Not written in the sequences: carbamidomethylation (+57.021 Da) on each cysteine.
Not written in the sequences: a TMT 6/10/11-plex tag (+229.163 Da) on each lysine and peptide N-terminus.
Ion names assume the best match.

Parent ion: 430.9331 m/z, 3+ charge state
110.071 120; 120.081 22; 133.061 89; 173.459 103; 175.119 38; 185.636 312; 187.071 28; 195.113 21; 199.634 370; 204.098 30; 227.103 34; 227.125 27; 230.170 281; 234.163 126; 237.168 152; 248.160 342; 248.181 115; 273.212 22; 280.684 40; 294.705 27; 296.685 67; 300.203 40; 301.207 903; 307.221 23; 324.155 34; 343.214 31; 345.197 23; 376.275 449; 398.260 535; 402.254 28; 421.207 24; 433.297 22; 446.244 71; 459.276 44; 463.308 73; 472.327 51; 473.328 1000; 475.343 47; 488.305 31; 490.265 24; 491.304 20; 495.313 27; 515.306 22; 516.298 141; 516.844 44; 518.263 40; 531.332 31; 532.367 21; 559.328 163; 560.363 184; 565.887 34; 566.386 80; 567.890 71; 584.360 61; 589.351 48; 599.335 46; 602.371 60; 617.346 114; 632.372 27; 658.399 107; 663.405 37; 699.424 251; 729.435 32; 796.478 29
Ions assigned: y1 +K at 376.275, y2 +P at 473.328, y2(2+) at 237.168, y3 +E at 602.371, y4 +P at 699.424, y5 +P at 796.478, b1 +A at 301.207, b2 +P at 398.260, b3 +P at 495.313, y3-18 at 584.360, a1 at 273.212, PP internal at 195.113, PE internal at 227.103, PPE internal at 324.155, PPPE internal at 421.207, PPPPE internal at 518.263, tag ion at 230.170
Ranked matches:
1) APPPPEPK (prob. 0.99)
PTMs: only the fixed ones | Molecular formula: C55[13C]8H101N11[15N]2O15 | Calculated monoisotopic mass: 1289.7749 Da | Share of listed intensity explained: 52% | Bond coverage: 7 of 7 | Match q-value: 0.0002 | Protein match: Glyceraldehyde-3-phosphate dehydrogenase, testis-specific (GAPDHS, O14556) | Species: Homo sapiens | Stretches of unproven order: none

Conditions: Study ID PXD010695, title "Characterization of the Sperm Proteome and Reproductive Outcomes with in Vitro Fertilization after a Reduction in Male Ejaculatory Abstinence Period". The sample was sourced from Homo sapiens. Conditions of this sample: material: sperm from semen; clinical group: normal. The digestion used trypsin. Spectra from Orbitrap Fusion, fragmentation method HCD.